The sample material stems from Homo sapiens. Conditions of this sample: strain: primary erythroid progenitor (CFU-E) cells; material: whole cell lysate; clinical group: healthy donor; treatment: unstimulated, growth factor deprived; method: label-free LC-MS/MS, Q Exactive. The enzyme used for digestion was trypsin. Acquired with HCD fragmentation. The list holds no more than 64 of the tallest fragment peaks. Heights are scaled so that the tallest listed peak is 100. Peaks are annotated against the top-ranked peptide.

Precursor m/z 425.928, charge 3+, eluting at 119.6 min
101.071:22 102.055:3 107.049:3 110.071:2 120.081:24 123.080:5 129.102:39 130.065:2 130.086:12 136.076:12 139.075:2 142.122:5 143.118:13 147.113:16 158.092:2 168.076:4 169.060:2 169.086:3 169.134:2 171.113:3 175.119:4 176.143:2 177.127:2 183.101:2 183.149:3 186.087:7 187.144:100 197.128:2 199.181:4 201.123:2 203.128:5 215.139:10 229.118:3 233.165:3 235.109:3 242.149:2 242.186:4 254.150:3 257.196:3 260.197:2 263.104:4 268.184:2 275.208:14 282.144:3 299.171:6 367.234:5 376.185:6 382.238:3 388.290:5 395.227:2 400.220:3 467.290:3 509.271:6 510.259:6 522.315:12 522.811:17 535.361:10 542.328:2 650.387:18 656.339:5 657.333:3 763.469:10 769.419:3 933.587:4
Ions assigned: 147.113 -> y1+; 275.208 -> y2+; 388.290 -> y3+; 535.361 -> y4+; 268.184 -> y4++; 650.387 -> y5+; 763.469 -> y6+; 382.238 -> y6++; 933.587 -> y8+; 467.290 -> y8++; 215.139 -> b2+; 400.220 -> b4+; 129.102 -> y1-H2O+; 130.086 -> y1-NH3+; 257.196 -> y2-H2O+; 522.315 -> y9-H2O++; 522.811 -> y9-NH3++; 197.128 -> b2-H2O+; 187.144 -> a2+; 143.118 -> int. GL-CO; 158.092 -> int. QG-CO; 171.113 -> int. GL; 186.087 -> int. QG; 201.123 -> int. ID-CO; 229.118 -> int. ID; 235.109 -> int. DF-CO; 242.149 -> int. IQ; 242.186 -> int. IK; 263.104 -> int. DF; 299.171 -> int. IQG; 376.185 -> int. IDF; 101.071 -> immonium Q; 120.081 -> immonium F
Sequences that fit:
1. TIQGLIDFIKK [99%]
Formula: C60H102N14O16 | Monoisotopic mass: 1274.7598 Da | Explained intensity: 77% | Residues the ladder does not order: T1-I2